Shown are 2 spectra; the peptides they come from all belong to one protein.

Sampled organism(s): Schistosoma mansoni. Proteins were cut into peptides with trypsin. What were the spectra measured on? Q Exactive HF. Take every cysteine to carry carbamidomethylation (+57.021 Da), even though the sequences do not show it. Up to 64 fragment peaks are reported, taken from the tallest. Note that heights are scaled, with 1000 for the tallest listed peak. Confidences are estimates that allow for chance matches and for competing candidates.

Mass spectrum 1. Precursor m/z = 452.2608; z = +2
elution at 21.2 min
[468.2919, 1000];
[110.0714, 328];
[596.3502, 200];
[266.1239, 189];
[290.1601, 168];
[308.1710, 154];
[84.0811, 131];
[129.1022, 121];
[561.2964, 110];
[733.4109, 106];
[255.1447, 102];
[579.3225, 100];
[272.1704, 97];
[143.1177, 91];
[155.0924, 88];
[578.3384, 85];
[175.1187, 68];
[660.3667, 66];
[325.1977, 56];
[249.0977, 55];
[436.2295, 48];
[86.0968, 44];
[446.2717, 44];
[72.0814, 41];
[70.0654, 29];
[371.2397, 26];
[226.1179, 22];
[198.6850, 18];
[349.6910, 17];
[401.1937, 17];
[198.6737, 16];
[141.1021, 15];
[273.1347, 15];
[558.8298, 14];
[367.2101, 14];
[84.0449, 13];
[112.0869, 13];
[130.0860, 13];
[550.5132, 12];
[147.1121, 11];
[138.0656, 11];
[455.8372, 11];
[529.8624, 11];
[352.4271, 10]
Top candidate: GIHQPVPR [0.99]
Fragment assignments:
[468.2919, 1000] <y4>;
[110.0714, 328] <imm H>;
[596.3502, 200] <y5>;
[266.1239, 189] <internal HQ>;
[290.1601, 168] <b3-H2O>;
[308.1710, 154] <b3>;
[84.0811, 131] <?>;
[129.1022, 121] <?>;
[561.2964, 110] <?>;
[733.4109, 106] <y6>;
[255.1447, 102] <y2-NH3>;
[579.3225, 100] <y5-NH3>;
[272.1704, 97] <y2>;
[143.1177, 91] <a2>;
[155.0924, 88] <?>;
[578.3384, 85] <?>;
[175.1187, 68] <y1>;
[660.3667, 66] <?>;
[325.1977, 56] <?>;
[249.0977, 55] <?>;
[436.2295, 48] <b4>;
[86.0968, 44] <imm L/I>;
[446.2717, 44] <?>;
[72.0814, 41] <imm V>;
[70.0654, 29] <imm P>;
[371.2397, 26] <y3>;
[226.1179, 22] <internal QP>;
[198.6850, 18] <?>;
[349.6910, 17] <?>;
[401.1937, 17] <?>;
[198.6737, 16] <?>;
[141.1021, 15] <?>;
[273.1347, 15] <?>;
[558.8298, 14] <?>;
[367.2101, 14] <y6²⁺>;
[84.0449, 13] <imm Q-NH3>;
[112.0869, 13] <imm R-NH3>;
[130.0860, 13] <?>;
[550.5132, 12] <?>;
[147.1121, 11] <?>;
[138.0656, 11] <?>;
[455.8372, 11] <?>;
[529.8624, 11] <?>;
[352.4271, 10] <?>

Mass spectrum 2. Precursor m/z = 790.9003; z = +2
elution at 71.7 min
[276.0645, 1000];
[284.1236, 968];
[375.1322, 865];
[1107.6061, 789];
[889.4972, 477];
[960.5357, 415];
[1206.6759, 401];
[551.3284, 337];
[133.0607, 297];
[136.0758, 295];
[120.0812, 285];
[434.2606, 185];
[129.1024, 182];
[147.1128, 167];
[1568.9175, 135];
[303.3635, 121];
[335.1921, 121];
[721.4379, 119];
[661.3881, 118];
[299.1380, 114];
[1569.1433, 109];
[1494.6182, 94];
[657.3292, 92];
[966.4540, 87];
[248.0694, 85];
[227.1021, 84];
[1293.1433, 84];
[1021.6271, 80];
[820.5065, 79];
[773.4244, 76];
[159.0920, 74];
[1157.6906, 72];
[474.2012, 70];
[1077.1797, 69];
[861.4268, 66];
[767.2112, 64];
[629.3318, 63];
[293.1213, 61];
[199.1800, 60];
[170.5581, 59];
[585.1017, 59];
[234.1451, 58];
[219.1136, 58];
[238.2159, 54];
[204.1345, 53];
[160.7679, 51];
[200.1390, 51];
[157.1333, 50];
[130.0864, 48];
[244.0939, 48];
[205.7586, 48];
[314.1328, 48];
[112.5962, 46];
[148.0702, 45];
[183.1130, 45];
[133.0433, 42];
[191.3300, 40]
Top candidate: DCVVFAVENIVTSK [0.99]
Fragment assignments:
[276.0645, 1000] <b2>;
[284.1236, 968] <?>;
[375.1322, 865] <b3>;
[1107.6061, 789] <y10>;
[889.4972, 477] <y8>;
[960.5357, 415] <y9>;
[1206.6759, 401] <y11>;
[551.3284, 337] <?>;
[133.0607, 297] <?>;
[136.0758, 295] <?>;
[120.0812, 285] <imm F>;
[434.2606, 185] <y4>;
[129.1024, 182] <y1-H2O>;
[147.1128, 167] <y1>;
[1568.9175, 135] <?>;
[303.3635, 121] <?>;
[335.1921, 121] <y3>;
[721.4379, 119] <?>;
[661.3881, 118] <y6>;
[299.1380, 114] <?>;
[1569.1433, 109] <?>;
[1494.6182, 94] <?>;
[657.3292, 92] <?>;
[966.4540, 87] <?>;
[248.0694, 85] <a2>;
[227.1021, 84] <?>;
[1293.1433, 84] <?>;
[1021.6271, 80] <?>;
[820.5065, 79] <?>;
[773.4244, 76] <?>;
[159.0920, 74] <?>;
[1157.6906, 72] <?>;
[474.2012, 70] <b4>;
[1077.1797, 69] <?>;
[861.4268, 66] <?>;
[767.2112, 64] <?>;
[629.3318, 63] <?>;
[293.1213, 61] <?>;
[199.1800, 60] <?>;
[170.5581, 59] <?>;
[585.1017, 59] <?>;
[234.1451, 58] <y2>;
[219.1136, 58] <internal FA>;
[238.2159, 54] <?>;
[204.1345, 53] <?>;
[160.7679, 51] <?>;
[200.1390, 51] <?>;
[157.1333, 50] <?>;
[130.0864, 48] <y1-NH3>;
[244.0939, 48] <internal EN>;
[205.7586, 48] <?>;
[314.1328, 48] <?>;
[112.5962, 46] <?>;
[148.0702, 45] <?>;
[183.1130, 45] <?>;
[133.0433, 42] <imm C(cam)>;
[191.3300, 40] <?>

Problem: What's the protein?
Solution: Proteasome subunit alpha type-3 (G4VHX9).

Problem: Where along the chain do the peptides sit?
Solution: DCVVFAVENIVTSK (44-57), GIHQPVPR (222-229).

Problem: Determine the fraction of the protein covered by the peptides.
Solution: 9%, that is 22 of 254 residues.